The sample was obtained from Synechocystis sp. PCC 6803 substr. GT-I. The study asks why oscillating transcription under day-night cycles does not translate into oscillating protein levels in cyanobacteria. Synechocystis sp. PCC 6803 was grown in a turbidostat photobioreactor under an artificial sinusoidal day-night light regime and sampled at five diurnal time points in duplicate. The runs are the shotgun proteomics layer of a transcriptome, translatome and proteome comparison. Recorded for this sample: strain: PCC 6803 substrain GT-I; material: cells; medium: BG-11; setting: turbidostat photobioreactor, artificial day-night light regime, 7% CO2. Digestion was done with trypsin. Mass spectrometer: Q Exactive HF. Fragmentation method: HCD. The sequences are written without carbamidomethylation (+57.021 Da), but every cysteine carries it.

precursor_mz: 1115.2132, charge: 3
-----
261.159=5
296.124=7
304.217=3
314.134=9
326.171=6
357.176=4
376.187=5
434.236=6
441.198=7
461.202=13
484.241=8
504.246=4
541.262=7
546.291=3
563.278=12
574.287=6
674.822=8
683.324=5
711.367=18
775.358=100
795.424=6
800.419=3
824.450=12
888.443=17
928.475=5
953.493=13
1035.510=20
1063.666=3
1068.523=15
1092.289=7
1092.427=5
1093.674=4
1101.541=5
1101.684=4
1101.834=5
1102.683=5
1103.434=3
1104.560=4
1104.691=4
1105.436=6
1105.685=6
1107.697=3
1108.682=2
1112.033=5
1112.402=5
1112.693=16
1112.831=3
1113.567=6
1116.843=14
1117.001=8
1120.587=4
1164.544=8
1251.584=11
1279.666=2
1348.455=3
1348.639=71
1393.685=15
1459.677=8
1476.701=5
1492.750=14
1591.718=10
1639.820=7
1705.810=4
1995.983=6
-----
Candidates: {"TGDPLGGLLEDPLDVFLDQPSEFIPDEATSR": "almost certain, 99%"}
Modifications: none
Calculated monoisotopic mass: 3342.6143 Da
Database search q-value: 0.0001
Residues the ladder does not order: T1-L5, G7-L8, P12-D14, P25-D26, A28-R31
Labelled peaks: 261.159 is int. FL; 296.124 is int. PSE-H2O; 314.134 is int. PSE; 326.171 is int. DPL; 357.176 is int. LDQ; 376.187 is int. FLD; 434.236 is y4; 441.198 is int. DPLD; 461.202 is int. PSEF; 484.241 is b5; 504.246 is int. FLDQ; 541.262 is b6; 563.278 is y5; 574.287 is int. PSEFI; 674.822 is y12^2; 711.367 is b8; 775.358 is y7; 824.450 is b9; 888.443 is y8; 953.493 is b10; 1035.510 is y9; 1068.523 is b11; 1164.544 is y10; 1251.584 is y11; 1348.639 is y12; 1393.685 is b14; 1459.677 is y13-NH3; 1476.701 is y13; 1492.750 is b15; 1591.718 is y14; 1639.820 is b16; 1995.983 is b19